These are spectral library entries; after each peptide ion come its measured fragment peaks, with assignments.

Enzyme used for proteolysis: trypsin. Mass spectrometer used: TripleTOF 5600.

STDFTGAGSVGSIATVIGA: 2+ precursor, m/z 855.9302
120.082 4 imm(F)
260.160 8 y3
304.112 5 b3
373.126 3
423.185 3 a4
451.185 3 b4
460.281 4 y5
477.176 2
495.184 6
511.282 4
516.228 3
531.296 3
535.214 4
552.224 7 b5
553.221 9
572.299 3
593.244 4
609.252 3 b6
611.273 22
644.273 5
655.345 4
667.815 4
669.312 18
680.298 7 b7
687.314 20
719.284 3
737.317 3 b8
745.362 33
754.409 3
762.361 3
763.368 34
788.443 7 y9
802.399 3
805.380 3
806.326 4 b9-H2O
811.912 3
820.401 4
821.413 100
824.335 4 b9
838.363 3
838.436 5
839.422 7
846.917 5 precursor-H2O²⁺
847.405 4 precursor-NH3²⁺
905.400 7 b10-H2O
923.396 6 b10
1013.567 3 y12-H2O
1031.560 3 y12
1049.452 3 b12-H2O
1067.461 3 b12
1162.535 3 b13-H2O
1180.557 6 b13
1233.596 2 b14-H2O
1251.593 6 b14
1334.623 7 b15-H2O
1352.622 4 b15
1433.686 12 b16-H2O
1433.700 8
1451.696 10
1451.707 4 b16
1510.789 2
1564.772 18 b17
1692.974 5
1710.853 15 precursor
Reliability: very high, 99%